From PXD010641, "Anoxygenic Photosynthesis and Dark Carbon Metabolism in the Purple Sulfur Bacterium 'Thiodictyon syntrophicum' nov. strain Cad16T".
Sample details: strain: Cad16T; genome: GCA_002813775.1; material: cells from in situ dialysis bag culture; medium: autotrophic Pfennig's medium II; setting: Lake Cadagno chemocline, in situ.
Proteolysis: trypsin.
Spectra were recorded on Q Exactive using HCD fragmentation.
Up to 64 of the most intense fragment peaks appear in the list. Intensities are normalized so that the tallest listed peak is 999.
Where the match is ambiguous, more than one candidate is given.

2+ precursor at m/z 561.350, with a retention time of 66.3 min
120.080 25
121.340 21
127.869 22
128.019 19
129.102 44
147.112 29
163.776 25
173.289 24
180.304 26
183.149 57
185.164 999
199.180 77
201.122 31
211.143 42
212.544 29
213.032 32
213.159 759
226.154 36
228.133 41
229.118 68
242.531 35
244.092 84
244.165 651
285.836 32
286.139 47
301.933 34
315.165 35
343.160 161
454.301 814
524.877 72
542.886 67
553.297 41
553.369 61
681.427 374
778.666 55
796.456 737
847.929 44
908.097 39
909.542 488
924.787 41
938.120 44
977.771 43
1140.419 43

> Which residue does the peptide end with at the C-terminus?
K = lysine.

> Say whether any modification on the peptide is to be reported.
None to report.

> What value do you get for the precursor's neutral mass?
1120.685 Da, from (m/z − 1.00728) × 2.

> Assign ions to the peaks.
y1 (147.112); y2 (244.165); y4 (454.301); y5 (553.369); y7 (681.427); y8 (796.456); y9 (909.542); b2 (213.159); y1-H2O (129.102); y2-H2O (226.154); a2 (185.164); internal PL-CO (183.149); internal ID-CO (201.122); internal PL (211.143); internal GAV (228.133); internal ID (229.118); internal DGA (244.092); internal IDG (286.139); internal DGAV (343.160)

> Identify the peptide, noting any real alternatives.
VLIDGAVPLPK 99%

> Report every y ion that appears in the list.
y1, y2, y4, y5, y7, y8 and y9.

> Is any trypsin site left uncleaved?
None.

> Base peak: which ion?
m/z 185.164 is identified as a2, representing the first 2 residues (VL), charge 1+, minus CO.